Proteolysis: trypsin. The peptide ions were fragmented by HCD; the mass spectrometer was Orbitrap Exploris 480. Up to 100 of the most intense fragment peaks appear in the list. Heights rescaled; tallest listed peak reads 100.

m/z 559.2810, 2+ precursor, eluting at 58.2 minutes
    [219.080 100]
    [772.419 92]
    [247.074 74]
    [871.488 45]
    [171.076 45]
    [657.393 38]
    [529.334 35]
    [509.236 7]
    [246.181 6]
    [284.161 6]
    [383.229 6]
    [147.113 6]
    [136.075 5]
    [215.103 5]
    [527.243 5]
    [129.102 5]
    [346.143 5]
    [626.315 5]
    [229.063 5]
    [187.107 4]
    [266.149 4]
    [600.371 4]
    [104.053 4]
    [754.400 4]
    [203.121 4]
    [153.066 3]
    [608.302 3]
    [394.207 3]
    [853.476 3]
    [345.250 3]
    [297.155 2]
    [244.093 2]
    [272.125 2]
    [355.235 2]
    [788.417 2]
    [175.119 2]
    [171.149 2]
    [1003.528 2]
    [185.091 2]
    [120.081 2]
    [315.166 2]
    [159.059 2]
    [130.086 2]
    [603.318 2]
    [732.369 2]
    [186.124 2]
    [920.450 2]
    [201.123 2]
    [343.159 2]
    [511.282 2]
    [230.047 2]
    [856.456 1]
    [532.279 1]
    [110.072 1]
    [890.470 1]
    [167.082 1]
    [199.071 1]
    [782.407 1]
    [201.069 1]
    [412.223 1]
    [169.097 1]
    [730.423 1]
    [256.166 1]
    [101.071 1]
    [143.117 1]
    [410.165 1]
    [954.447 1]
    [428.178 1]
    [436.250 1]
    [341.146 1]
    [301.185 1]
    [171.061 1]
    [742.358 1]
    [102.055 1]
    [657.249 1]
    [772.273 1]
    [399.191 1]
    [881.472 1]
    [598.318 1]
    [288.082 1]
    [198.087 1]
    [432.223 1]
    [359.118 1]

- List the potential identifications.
  DMVDGAPSVVK
Assignment confidence: almost certain

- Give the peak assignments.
  104.05 imm M | 129.10 y(1)-H2O | 130.09 y(1)-NH3 | 147.11 y(1) | 167.08 int. PS-H2O | 169.10 int. AP | 185.09 int. PS | 187.11 int. SV | 215.10 int. VD | 219.08 a(2) | 229.06 b(2)-H2O | 244.09 int. DGA | 246.18 y(2) | 247.07 b(2) | 256.17 y(5)-H2O^2+ | 266.15 int. PSV-H2O | 272.13 int. VDG | 284.16 int. PSV | 341.15 int. DGAP | 343.16 int. VDGA | 345.25 y(3) | 346.14 b(3) | 383.23 int. PSVV | 436.25 y(9)^2+ | 529.33 y(5) | 600.37 y(6) | 657.39 y(7) | 772.42 y(8) | 853.48 y(9)-H2O | 871.49 y(9)